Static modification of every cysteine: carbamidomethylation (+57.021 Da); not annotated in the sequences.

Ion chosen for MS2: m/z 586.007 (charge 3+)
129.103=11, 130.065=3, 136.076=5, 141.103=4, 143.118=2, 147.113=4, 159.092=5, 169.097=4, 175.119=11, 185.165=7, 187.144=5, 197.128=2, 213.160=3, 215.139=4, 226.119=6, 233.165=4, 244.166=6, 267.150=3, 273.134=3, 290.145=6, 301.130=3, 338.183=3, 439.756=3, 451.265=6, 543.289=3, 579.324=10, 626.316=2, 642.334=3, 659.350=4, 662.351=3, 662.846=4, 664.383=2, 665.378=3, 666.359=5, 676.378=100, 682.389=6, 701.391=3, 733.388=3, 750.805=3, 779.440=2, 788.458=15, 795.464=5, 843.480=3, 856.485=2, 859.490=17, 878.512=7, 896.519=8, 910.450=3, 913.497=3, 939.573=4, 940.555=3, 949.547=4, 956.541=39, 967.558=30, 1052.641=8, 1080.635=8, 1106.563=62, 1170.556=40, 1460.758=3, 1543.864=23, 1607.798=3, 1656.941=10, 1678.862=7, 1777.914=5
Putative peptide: VLSRPEITALPQIYR
Confidence: confident
PTMs: none | Formula: C80H134N22O22 | Matched intensity: 49% | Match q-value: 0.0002 | Source protein: Prohibitin (SMACR_04588, A0A8S9A2J0) | Protein's organism: Sordaria macrospora | Precursor neutral mass: 1754.999 Da | Residues whose order the peaks leave open: S3-E6
Fragment annotation: 175.119 -> y1, 338.183 -> y2, 451.265 -> y3, 579.324 -> y4, 676.378 -> y5, 1543.864 -> y13, 1656.941 -> y14, 213.160 -> b2, 682.389 -> b6, 795.464 -> b7, 896.519 -> b8, 967.558 -> b9, 1080.635 -> b10, 659.350 -> y5-NH3, 843.480 -> y7-NH3, 664.383 -> b6-H2O, 878.512 -> b8-H2O, 439.756 -> b8-H2O^2, 949.547 -> b9-H2O, 185.165 -> a2, 1052.641 -> a10, 187.144 -> int(IT-CO), 197.128 -> int(IT-H2O), 215.139 -> int(IT), 226.119 -> int(PQ), 136.076 -> imm. Y

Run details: The material is from Sordaria macrospora. Sample details: material: mycelium; medium: biomalt maize medium (BMM), liquid; time: 3 days growth; extract: anti-TagRFP-T pulldown, in-gel tryptic digest. The digest was prepared with trypsin. The spectra were recorded on Q Exactive HF. Charge deconvolution was applied to those fragments whose charge was readable.